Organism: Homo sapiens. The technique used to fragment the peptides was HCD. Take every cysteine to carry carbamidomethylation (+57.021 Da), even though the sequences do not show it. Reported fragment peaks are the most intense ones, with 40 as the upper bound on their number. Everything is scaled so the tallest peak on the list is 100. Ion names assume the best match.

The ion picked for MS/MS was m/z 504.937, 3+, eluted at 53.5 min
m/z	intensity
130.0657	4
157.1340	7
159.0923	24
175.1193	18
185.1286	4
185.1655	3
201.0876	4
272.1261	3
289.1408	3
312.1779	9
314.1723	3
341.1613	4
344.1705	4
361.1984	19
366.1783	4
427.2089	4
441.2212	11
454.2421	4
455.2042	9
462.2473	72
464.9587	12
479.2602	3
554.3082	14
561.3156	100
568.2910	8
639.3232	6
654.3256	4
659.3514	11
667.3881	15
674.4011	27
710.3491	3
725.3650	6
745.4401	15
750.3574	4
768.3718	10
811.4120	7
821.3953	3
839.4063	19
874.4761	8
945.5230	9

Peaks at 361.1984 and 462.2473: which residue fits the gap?
A residue mass of 101.0477, that of threonine (T), matches the observed gap of 101.0489.

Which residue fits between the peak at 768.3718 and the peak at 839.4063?
Delta = 71.0345; match: alanine (A) (residue mass 71.0371).

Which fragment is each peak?
y1: 175.1193
y2: 361.1984
y3: 462.2473
y4: 561.3156
y5: 674.4011
y6: 745.4401
y7: 874.4761
y8: 945.5230
b5: 455.2042
b6: 568.2910
b7: 639.3232
b8: 768.3718
b9: 839.4063
y2-NH3: 344.1705
b8-H2O: 750.3574
b9-H2O: 821.3953
a5: 427.2089
a9: 811.4120
internal LA-CO: 157.1340
internal LA: 185.1286
internal AE: 201.0876
internal AEA: 272.1261
internal LAE: 314.1723
internal PGW: 341.1613
internal PGWLAE: 654.3256
immonium W: 159.0923

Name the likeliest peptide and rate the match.
GGPGWLAEAIVTWR
Reliability: 99%

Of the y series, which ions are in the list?
y1, y2, y3, y4, y5, y6, y7 and y8.

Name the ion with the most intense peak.
That's y4 at m/z 561.3156, in other words the last 4 residues (VTWR), charge 1+.

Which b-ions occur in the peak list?
b5, b6, b7, b8 and b9.